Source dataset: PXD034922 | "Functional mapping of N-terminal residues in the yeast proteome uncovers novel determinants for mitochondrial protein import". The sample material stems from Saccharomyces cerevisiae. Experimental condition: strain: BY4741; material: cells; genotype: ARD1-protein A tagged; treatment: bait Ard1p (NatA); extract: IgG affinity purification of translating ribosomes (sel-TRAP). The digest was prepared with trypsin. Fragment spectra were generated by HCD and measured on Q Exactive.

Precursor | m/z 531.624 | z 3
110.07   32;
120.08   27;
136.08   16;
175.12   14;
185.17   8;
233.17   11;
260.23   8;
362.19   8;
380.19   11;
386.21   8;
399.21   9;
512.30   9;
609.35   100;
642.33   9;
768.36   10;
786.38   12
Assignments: 609.35 = y5 | 110.07 = Imm-H | 136.08 = Imm-Y | 175.12 = y1 | 786.38 = b7 | 380.19 = b3 | 768.36 = b7-H2O | 399.21 = y3 | 642.33 = b5 | 512.30 = y4 | 362.19 = b3-H2O
Top candidate: ELHVYGSVVPLHSR
Match confidence: very strong, 99%
Other contenders: none
Modifications: none
Formula: C72H113N21O20
Theoretical neutral mass: 1591.8471 Da
Intensity explained: 79%
Cleavages seen: 7 of 13
From protein: Elongator complex protein 3 (ELP3, Q02908)
Position in protein: 485-498
Stretches of unproven order: E1-H3, V4-Y5, G6-S7, H12-S13